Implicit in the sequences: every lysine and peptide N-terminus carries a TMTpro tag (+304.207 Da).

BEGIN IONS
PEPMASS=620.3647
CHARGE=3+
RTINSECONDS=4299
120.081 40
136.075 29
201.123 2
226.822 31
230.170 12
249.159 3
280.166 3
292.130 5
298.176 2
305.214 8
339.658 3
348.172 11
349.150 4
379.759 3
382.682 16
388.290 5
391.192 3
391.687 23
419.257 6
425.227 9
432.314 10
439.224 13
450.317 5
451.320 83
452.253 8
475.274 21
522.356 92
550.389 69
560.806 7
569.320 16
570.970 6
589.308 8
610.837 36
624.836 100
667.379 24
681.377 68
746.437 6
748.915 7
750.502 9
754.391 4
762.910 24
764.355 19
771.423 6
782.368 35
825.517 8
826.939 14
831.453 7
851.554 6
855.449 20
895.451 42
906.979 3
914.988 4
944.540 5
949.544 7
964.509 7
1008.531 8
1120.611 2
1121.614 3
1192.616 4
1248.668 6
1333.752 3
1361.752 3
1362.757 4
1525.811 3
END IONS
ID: M[Oxidation]QDSILTTVVK
Est. probability: 99%
Formula: C69[13C]14H145N15[15N]4O25S
Calculated monoisotopic mass: 1858.0731 Da
Mass error: -0.4 ppm
Matched intensity: 29%
Bonds covered: 7 of 10
Measured neutral mass: 1858.072 Da
Explained peaks:
- 305.214: cleaved tag
- 451.320: y(1)
- 452.253: b(1)
- 550.389: y(2)
- 750.502: y(4)
- 764.355: b(4)-H2O
- 782.368: b(4)
- 831.453: b(5)-CH4SO
- 851.554: y(5)
- 895.451: b(5)
- 944.540: b(6)-CH4SO
- 1008.531: b(6)
- 1192.616: b(8)-H2O
Likely interfering peptide: RYPLDNGQLYQGFVAK, 4+, precursor 620.10. Ions: y(2) 522.356, y(5) 825.517, b(5) 949.544, b(7) 1120.611, b(8) 1248.668, b(9) 1361.752

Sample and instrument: Proteins were digested with trypsin. The spectra were recorded on Orbitrap Fusion Lumos.